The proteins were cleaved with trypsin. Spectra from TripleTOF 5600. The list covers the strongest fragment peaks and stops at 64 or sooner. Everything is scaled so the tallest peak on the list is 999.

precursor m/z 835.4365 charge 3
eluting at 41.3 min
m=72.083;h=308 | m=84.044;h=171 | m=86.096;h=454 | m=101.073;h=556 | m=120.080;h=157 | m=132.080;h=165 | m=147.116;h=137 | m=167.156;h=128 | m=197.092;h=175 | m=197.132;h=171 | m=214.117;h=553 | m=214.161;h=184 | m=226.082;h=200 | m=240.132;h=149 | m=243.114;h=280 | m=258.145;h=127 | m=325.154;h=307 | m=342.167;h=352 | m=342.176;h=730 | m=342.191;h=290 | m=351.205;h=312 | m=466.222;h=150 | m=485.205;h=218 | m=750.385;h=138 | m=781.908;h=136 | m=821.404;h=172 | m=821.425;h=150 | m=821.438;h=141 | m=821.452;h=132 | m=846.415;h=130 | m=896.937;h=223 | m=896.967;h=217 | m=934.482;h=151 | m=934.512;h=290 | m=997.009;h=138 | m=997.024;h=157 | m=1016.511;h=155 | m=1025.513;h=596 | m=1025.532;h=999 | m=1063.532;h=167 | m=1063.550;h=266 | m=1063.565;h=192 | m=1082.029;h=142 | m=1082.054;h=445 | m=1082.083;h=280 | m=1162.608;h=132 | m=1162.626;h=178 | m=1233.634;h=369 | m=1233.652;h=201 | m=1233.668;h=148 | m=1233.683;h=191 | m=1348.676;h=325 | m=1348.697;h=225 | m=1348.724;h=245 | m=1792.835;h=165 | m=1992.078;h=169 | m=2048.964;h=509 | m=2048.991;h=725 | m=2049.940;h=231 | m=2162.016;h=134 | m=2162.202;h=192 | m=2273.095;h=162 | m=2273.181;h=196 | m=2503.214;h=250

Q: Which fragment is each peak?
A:
351.21: y3 +GFK
466.22: y4 +N(+0.98)
750.39: y6 +QR
821.43: y7 +A
934.51: y8 +L
1063.55: y9 +E
1162.63: y10 +V
1233.65: y11 +A
1348.68: y12 +D
781.91: y14++ +TL
896.97: y16++ +TE
997.01: y18++ +SL
1025.53: y19++ +G
1082.05: y20++ +I
214.12: b2 +VN
342.18: b3 +Q
1016.51: y19-H2O++
2273.18: y21-H2O
197.09: b2-NH3
325.15: b3-NH3
240.13: int. IGS-H2O
258.15: int. IGS
72.08: imm V
84.04: imm E-H2O
86.10: imm L/I
120.08: imm F

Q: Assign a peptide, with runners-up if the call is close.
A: VNQIGSLTETLDAVELAQRN(+0.98)GFK
Confidence in the match: 0.98
Alternatives: -

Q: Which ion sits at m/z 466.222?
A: Ion y4 is the peak at m/z 466.222: the last 4 residues (NGFK), charge 1+.